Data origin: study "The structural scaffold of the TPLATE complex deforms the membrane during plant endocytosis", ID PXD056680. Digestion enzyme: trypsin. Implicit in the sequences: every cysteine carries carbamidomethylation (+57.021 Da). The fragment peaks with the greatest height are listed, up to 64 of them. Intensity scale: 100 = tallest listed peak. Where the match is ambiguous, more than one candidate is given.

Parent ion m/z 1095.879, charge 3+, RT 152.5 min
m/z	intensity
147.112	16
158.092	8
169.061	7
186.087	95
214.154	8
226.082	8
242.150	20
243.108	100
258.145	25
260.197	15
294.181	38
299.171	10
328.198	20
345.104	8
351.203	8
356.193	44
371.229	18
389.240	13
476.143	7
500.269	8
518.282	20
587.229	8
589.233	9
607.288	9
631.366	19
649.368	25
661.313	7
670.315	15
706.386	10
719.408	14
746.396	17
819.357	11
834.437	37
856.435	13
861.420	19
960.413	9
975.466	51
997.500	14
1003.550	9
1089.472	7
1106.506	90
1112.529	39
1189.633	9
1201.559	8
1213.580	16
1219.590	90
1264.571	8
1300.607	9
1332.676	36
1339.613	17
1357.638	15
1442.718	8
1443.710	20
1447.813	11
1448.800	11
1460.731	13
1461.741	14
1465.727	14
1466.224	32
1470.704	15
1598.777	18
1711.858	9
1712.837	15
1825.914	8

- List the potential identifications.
  NAGLPPVGPSLADYDTSGLQIIMNDDLEELK (0.99)

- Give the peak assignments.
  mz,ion
147.11,y1
158.09,a2
169.06,b2-NH3
186.09,b2
214.15,internal LQ-CO
226.08,b3-NH3
242.15,internal LQ
243.11,b3
258.15,internal SGL
260.20,y2
294.18,internal PPV
299.17,internal GLQ
328.20,a4
345.10,internal NDD
351.20,internal PPVG
356.19,b4
371.23,y3-H2O
389.24,y3
476.14,internal MNDD
500.27,y4-H2O
518.28,y4
631.37,y5
649.37,b7
706.39,b8
746.40,y6
861.42,y7
975.47,y8
1003.55,b11
1089.47,y9-NH3
1106.51,y9
1189.63,b13
1219.59,y10
1332.68,y11
1442.72,y12-H2O
1443.71,y12-NH3
1460.73,y12
1461.74,y12 iso1
1465.73,y27++
1466.22,y27++ iso1
1712.84,b18
1825.91,b19

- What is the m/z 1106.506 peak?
  The signal at m/z 1106.506 is annotated y9: the last 9 residues (MNDDLEELK), charge 1+.

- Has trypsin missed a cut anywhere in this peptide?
  Missed cleavages: none.